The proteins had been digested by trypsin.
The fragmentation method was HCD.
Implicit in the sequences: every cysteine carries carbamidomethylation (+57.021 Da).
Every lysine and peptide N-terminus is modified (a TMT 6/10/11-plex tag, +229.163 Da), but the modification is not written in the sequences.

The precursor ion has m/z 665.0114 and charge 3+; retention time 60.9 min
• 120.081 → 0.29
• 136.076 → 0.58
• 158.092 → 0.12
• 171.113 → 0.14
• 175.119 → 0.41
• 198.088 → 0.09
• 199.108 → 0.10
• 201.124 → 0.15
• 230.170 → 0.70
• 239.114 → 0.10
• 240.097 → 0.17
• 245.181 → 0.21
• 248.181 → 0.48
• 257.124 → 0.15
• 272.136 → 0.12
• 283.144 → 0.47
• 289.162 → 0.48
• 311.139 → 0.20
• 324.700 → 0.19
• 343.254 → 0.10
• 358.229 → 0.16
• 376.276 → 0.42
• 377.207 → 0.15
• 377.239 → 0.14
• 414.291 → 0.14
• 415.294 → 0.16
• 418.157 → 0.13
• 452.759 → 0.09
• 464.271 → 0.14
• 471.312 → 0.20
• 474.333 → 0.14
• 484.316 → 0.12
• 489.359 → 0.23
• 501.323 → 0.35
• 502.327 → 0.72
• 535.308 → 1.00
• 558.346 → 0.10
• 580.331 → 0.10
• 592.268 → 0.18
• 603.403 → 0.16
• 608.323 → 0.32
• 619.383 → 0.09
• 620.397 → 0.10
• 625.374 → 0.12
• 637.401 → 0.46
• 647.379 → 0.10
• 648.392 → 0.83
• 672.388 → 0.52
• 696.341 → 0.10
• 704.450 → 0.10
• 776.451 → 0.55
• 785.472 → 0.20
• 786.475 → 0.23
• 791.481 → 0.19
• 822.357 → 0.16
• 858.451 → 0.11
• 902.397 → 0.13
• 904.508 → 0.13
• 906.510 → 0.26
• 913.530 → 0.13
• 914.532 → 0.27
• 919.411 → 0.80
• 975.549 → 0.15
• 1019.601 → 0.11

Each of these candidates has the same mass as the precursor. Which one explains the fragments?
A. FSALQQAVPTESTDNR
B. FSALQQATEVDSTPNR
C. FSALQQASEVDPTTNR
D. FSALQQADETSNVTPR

A fits best. For the b and y ions, the match counts are 12 for A, 9 for B, 9 for C and 8 for D.

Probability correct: 99%
Ion assignments:
ion	m/z
y1	175.12
y2	289.16
y5	592.27
y7	822.36
y8	919.41
b1	377.24
b2	464.27
b3	535.31
b4	648.39
b5	776.45
b6	904.51
b7	975.55
y1-NH3	158.09
y2-NH3	272.14
a4	620.40
int(STDN)	418.16
imm. F	120.08
tag ion	230.17